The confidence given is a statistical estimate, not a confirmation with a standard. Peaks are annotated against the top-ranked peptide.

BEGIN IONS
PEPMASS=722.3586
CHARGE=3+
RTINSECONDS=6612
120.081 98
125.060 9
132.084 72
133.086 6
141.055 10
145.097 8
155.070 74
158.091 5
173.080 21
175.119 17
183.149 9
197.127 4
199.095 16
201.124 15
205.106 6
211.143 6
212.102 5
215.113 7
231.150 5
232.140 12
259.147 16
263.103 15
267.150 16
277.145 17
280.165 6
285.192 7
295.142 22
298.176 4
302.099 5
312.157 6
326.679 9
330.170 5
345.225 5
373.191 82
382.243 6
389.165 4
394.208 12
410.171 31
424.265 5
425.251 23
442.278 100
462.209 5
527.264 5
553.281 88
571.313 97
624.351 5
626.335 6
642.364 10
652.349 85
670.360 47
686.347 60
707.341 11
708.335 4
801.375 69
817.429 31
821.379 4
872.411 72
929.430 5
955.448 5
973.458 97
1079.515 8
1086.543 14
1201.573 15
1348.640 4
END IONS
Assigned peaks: 175.119 y1 +R | 232.140 y2 +G | 345.225 y3 +L | 442.278 y4 +P | 686.347 y6 +DE | 801.375 y7 +D | 872.411 y8 +A | 973.458 y9 +T | 1086.543 y10 +I | 1201.573 y11 +D | 1348.640 y12 +F | 259.147 b2 +(me2)-MV | 373.191 b3 +N | 670.360 b6 +PTV | 817.429 b7 +F | 1079.515 b9 +FD | 158.091 y1-NH3 | 215.113 y2-NH3 | 424.265 y4-H2O | 425.251 y4-NH3 | 955.448 y9-H2O | 553.281 b5-H2O | 652.349 b6-H2O | 132.084 a1 | 231.150 a2 | 642.364 a6 | 183.149 int(PL-CO) | 201.124 int(TV) | 211.143 int(PL) | 212.102 int(NP) | 263.103 int(FD) | 267.150 int(FF-CO) | 280.165 int(PTV-H2O) | 295.142 int(FF) | 298.176 int(PTV) | 302.099 int(ADD) | 410.171 int(FFD) | 707.341 int(PTVFFD) | 120.081 imm. F | 133.086 a1+i
Potential peptides:
#1 (me2)-MVNPTVFFDITADDEPLGR (highly likely)
Modified residues: dimethylation on the N-terminus; Monoisotopic mass: 2164.0511 Da; Share of listed intensity explained: 78%; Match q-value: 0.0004; Protein match: Peptidyl-prolyl cis-trans isomerase A (Ppia, P17742); Residues: 1-19; Organism: Mus musculus; Stretches of unproven order: M1-V2, P4-V6, D14-E15

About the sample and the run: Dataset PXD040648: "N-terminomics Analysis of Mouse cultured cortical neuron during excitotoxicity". The sample originates from Mus musculus. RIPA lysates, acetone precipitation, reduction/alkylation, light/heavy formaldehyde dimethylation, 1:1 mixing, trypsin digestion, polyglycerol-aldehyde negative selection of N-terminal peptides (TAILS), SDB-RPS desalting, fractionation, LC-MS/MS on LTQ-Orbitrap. Recorded for this sample: strain: C57BL/6; material: primary cortical neurons (embryonic, 7 days in vitro); medium: neurobasal medium with B27; extract: N-terminal peptide enrichment (TAILS); fraction: fraction 1. The digestion used trypsin. Run on LTQ Orbitrap, fragmented with HCD.